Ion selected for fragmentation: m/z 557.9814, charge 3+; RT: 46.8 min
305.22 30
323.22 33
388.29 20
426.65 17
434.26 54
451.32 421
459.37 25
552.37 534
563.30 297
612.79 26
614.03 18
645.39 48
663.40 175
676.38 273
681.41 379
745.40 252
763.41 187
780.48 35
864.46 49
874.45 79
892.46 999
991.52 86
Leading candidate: (+304.21)-EELSEVETK(+304.21)
P(correct): 99%
Mods: a TMTpro tag on the N-terminus and a TMTpro tag on K9 | Molecular formula: C60[13C]14H124N12[15N]4O26 | Cleavages seen: 8 of 8 | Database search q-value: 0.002 | Taxon: Homo sapiens | Measured neutral mass: 1670.922 Da
Labelled peaks:
305.22 30 whole tag
323.22 33 n/a
388.29 20 n/a
426.65 17 n/a
434.26 54 b1
451.32 421 y1
459.37 25 n/a
552.37 534 y2
563.30 297 b2
612.79 26 n/a
614.03 18 n/a
645.39 48 n/a
663.40 175 y3-18
676.38 273 b3
681.41 379 y3
745.40 252 b4-18
763.41 187 b4
780.48 35 y4
864.46 49 a5
874.45 79 b5-18
892.46 999 b5
991.52 86 b6

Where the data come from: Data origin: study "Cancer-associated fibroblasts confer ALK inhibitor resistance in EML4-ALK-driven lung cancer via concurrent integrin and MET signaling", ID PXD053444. Sample species: Homo sapiens. Digestion enzyme: trypsin. Tandem mass spectra were obtained on Q Exactive.